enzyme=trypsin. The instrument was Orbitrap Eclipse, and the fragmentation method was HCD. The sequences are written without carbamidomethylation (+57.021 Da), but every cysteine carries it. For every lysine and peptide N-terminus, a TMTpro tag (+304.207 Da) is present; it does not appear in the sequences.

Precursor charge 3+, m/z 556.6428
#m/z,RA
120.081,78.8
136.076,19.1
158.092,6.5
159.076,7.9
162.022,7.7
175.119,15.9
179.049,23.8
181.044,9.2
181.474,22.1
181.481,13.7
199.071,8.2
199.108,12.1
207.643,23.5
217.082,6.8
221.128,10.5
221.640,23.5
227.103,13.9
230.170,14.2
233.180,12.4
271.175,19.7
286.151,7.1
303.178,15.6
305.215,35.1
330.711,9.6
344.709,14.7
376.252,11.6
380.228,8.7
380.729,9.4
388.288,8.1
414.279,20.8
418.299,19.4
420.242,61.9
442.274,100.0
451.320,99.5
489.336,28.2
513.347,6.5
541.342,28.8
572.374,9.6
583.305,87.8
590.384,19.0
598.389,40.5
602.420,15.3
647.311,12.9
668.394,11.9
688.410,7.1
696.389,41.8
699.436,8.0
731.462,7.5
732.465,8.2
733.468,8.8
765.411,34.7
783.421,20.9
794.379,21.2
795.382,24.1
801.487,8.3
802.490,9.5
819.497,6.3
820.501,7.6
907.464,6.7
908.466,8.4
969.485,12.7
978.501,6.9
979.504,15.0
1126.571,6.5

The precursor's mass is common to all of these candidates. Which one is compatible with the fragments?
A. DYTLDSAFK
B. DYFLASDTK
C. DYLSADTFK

Option C. The b and y ion matches total 4 for A, 3 for B and 8 for C.

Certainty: near certain, 99%
Fragment assignments:
  451.320 y1
  583.305 b2
  120.081 imm(F)
  420.242 b1
  696.389 b3
  598.389 y2
  305.215 whole tag
  765.411 b4-H2O
  783.421 b4
  136.076 imm(Y)
  969.485 b6
  668.394 a3
  699.436 y3